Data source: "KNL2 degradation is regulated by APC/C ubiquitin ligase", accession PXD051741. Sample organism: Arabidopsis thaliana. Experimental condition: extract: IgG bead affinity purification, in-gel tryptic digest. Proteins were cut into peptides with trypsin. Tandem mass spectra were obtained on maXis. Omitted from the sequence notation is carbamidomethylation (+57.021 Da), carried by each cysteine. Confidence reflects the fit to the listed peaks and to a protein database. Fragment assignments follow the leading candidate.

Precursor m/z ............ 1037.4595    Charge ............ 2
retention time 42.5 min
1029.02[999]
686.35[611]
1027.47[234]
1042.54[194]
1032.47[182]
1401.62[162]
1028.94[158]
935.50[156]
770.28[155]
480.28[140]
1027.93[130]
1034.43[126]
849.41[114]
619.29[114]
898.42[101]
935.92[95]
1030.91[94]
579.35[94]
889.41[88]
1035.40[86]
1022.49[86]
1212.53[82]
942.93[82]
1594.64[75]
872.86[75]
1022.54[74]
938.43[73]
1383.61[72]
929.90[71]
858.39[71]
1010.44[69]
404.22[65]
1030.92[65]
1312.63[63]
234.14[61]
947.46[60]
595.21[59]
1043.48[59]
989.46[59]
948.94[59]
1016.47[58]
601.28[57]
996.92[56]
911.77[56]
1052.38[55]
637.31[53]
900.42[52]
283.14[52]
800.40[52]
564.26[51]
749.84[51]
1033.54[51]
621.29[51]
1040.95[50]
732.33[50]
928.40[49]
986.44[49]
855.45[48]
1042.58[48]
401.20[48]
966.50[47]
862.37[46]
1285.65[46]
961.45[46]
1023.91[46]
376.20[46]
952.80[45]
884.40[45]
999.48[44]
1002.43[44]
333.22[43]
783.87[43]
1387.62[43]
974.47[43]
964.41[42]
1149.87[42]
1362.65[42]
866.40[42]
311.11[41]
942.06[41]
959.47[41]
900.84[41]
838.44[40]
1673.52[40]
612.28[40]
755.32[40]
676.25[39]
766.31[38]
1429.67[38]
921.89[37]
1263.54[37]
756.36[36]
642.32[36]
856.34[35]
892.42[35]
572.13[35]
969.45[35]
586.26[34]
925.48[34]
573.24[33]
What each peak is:
234.14	y2
333.22	y3
480.28	y4
579.35	y5
838.44	y7
935.50	y8
1022.54	y9
401.20	b4
676.25	b6
1052.38	b10
1594.64	b15
928.40	y17-H2O++
1028.94	p-NH3++
Best candidate: SIEACDSSSDSPCVVFVSK (high, 90%)
Mods: only the fixed ones
Chemical formula: C85H136N22O34S2
Monoisotopic mass: 2072.9031 Da
Bonds covered: 9 of 18
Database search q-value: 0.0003
Precursor neutral mass: 2072.904 Da
Order not shown by the fragments: S1-A4, C5-D6, S7-D10, C13-V14, S18-K19